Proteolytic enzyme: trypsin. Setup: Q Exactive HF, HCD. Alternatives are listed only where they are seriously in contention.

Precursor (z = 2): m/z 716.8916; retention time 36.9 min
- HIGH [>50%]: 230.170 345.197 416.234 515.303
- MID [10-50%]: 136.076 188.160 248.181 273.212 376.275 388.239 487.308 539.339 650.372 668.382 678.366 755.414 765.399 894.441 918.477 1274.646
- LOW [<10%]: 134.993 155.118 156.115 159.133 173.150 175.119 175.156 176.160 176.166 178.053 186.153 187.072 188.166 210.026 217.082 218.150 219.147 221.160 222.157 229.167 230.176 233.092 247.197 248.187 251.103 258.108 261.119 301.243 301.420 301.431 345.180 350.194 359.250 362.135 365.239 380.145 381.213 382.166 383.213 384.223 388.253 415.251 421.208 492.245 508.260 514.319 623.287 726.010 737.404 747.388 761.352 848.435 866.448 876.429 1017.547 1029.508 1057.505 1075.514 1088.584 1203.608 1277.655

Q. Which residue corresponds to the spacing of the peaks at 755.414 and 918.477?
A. The observed gap, 163.063, agrees with the residue mass of tyrosine (Y), 163.063.

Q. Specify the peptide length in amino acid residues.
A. 8 residues long.

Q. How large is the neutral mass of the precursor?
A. 1431.769 Da, calculated as (m/z − 1.00728) × 2.

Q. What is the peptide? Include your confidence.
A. (+229.16)-DAVYSEYK(+229.16), 99%

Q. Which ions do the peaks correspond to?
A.
- 136.076: immonium Y
- 217.082: SE internal
- 230.170: intact tag
- 233.092: YS-H2O internal
- 251.103: YS internal
- 345.197: b(1)
- 359.250: y(1)-NH3
- 362.135: YSE-H2O internal
- 376.275: y(1)
- 380.145: YSE internal
- 388.239: a(2)
- 416.234: b(2)
- 421.208: AVYS internal
- 487.308: a(3)
- 515.303: b(3)
- 539.339: y(2)
- 650.372: y(3)-H2O
- 668.382: y(3)
- 678.366: b(4)
- 737.404: y(4)-H2O
- 747.388: b(5)-H2O
- 755.414: y(4)
- 765.399: b(5)
- 866.448: a(6)
- 876.429: b(6)-H2O
- 894.441: b(6)
- 918.477: y(5)
- 1017.547: y(6)
- 1029.508: a(7)
- 1057.505: b(7)
- 1088.584: y(7)

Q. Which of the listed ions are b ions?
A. b1, b2, b3, b4, b5, b6 and b7.

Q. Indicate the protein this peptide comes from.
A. Disks large homolog 5 (Dlg5, E9Q9R9), residues 426 to 433.

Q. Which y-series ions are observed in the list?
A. y1, y2, y3, y4, y5, y6 and y7.

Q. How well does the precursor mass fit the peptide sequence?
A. Computed m/z 716.8898, giving +2.4 ppm error.